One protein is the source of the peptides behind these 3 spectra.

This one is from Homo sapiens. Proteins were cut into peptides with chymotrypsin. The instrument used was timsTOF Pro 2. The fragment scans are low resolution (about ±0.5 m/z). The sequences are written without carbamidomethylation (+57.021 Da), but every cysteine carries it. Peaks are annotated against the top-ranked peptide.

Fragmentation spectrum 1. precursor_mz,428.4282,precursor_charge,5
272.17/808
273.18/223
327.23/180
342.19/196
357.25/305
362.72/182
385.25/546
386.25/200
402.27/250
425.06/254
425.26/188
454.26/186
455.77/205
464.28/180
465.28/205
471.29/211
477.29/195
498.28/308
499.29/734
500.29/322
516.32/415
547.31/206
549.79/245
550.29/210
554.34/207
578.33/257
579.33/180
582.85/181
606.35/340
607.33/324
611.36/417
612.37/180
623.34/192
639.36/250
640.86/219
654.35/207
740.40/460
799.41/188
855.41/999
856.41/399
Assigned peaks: y_2 +HW 342.19, y_3 +R 498.28, y_4 +I 611.36, y_5 +E 740.40, y_6 +D 855.41, y_8++ +DK 549.79, y_9++ +L 606.35, y_15+++ 623.34, b_2 +RD 272.17, b_3 +L 385.25, b_4 +N 499.29, b_7 +KDG 799.41, b_8++ +K 464.28, b_10++ +LD 578.33, a_3 357.25, a_4 471.29, precursor-H2O^5 425.06, b_3 M+1 386.25, b_4 M+1 500.29, y_4 M+1 612.37, y_6 M+1 856.41
Best hit: RDLNKDGKLDKDEIRHW
Certainty: 99%

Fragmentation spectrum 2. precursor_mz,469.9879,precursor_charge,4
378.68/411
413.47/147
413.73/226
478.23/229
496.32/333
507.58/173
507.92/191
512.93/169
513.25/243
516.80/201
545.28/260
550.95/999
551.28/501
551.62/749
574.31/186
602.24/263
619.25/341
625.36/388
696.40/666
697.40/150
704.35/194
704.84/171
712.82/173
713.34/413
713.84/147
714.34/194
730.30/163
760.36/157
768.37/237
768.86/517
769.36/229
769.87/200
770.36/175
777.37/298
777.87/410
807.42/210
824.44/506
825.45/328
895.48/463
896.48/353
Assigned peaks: y_4 496.32, y_5 +E 625.36, y_6 +A 696.40, y_7 +Q 824.44, y_8 +A 895.48, y_9++ +H 516.80, y_10++ +D 574.31, y_12++ +DY 713.34, y_13++ +Q 777.37, y_14+++ +P 550.95, b_6 730.30, y_7-NH3 807.42, y_9-H2O++ 507.92, y_12-H2O++ 704.35, y_6 M+1 697.40, y_7 M+1 825.45
Best hit: ILPQDYDHAQAEARHL
Certainty: 99%

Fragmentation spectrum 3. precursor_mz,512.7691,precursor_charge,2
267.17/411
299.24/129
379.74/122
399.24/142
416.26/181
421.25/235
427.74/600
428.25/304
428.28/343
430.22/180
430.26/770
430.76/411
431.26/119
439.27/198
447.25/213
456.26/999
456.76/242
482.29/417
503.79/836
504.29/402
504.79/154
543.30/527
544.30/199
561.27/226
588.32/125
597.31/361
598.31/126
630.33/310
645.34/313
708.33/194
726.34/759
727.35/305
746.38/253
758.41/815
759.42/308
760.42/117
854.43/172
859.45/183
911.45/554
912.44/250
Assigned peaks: y_2 +TF 267.17, y_4 +SK 482.29, y_5 +D 597.31, y_6 +E 726.34, y_7 +K 854.43, y_7++ 427.74, y_8 +G 911.45, y_8++ 456.26, b_3 +LGK 299.24, b_4 +E 428.28, b_5 +D 543.30, b_6 +S 630.33, b_7 +K 758.41, b_7++ 379.74, b_8 +T 859.45, b_8++ 430.26, y_6-H2O 708.33, y_8-H2O++ 447.25, precursor-H2O++ 503.79, b_5 M+1 544.30, y_5 M+1 598.31, y_6 M+1 727.35, b_7 M+1 759.42, y_8 M+1 912.44
Best hit: LGKEDSKTF
Certainty: 99%

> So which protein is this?
Reticulocalbin-1 (RCN1, Q15293).

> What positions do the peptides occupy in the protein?
LGKEDSKTF (64-72), RDLNKDGKLDKDEIRHW (256-272), ILPQDYDHAQAEARHL (273-288).

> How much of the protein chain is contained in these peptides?
They cover 13% of the protein, 42 of its 331 residues.